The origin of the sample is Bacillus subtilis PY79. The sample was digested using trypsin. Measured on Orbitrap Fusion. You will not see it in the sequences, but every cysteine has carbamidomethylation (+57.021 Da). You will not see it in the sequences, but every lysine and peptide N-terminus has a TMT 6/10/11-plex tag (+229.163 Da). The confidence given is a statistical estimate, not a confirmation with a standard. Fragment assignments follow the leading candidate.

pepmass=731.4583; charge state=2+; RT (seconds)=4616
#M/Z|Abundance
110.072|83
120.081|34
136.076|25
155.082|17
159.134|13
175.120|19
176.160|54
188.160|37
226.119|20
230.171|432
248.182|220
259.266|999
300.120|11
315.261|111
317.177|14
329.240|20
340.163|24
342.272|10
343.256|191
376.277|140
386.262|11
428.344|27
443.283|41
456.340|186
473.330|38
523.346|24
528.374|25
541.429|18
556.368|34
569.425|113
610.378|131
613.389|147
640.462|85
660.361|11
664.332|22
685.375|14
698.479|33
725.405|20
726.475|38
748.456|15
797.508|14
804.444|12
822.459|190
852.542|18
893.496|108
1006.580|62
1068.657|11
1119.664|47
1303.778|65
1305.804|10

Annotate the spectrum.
[(376.277, "y1"), (523.346, "y2"), (610.378, "y3"), (725.405, "y4"), (822.459, "y5"), (893.496, "y6"), (1006.580, "y7"), (1119.664, "y8"), (343.256, "b1"), (456.340, "b2"), (569.425, "b3"), (640.462, "b4"), (852.542, "b6"), (804.444, "y5-H2O"), (315.261, "a1"), (428.344, "a2"), (541.429, "a3"), (300.120, "int(PDS)"), (120.081, "immonium F"), (230.171, "whole tag")]

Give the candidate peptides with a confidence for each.
- IIIAPDSFK [0.99]